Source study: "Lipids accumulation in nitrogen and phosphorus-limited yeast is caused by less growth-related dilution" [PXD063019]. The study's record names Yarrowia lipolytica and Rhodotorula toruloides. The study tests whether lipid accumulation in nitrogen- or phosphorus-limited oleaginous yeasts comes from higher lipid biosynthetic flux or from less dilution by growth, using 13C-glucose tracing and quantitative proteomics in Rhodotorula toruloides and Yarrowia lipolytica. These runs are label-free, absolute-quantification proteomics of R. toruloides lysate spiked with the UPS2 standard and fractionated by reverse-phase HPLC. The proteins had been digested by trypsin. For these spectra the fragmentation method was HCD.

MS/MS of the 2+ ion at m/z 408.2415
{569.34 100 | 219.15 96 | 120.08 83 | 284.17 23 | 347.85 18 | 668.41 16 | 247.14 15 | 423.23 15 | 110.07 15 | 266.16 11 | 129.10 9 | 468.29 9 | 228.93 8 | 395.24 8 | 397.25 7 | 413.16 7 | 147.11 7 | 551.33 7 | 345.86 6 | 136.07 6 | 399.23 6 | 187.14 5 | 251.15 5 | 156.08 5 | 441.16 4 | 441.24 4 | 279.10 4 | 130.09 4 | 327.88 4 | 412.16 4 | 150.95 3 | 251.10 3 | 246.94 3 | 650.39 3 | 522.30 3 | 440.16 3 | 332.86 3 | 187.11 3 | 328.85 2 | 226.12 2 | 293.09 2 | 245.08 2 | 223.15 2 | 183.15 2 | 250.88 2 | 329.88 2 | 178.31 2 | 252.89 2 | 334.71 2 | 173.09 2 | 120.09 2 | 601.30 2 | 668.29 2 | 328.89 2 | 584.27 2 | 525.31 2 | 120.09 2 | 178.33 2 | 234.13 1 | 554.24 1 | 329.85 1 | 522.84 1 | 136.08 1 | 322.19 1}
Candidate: FVTALHK [0.99]
Chemical formula: C39H62N10O9 | Calculated mass: 814.4701 Da | Precursor neutral mass: 814.468 Da | Specificity: one end was not made by the enzyme | Order taken from the database: none
Fragment assignments:
ion	m/z
imm(H)	110.07
imm(F)	120.08
y1-H2O	129.10
y1-NH3	130.09
y1	147.11
internal TA	173.09
a2	219.15
internal LH-CO	223.15
b2	247.14
internal LH	251.15
y2-H2O	266.16
y2	284.17
internal ALH	322.19
y6^2	334.71
y3	397.25
precursor-H2O^2	399.23
internal TALH	423.23
y4	468.29
y5-H2O	551.33
y5	569.34
y6-H2O	650.39
y6	668.41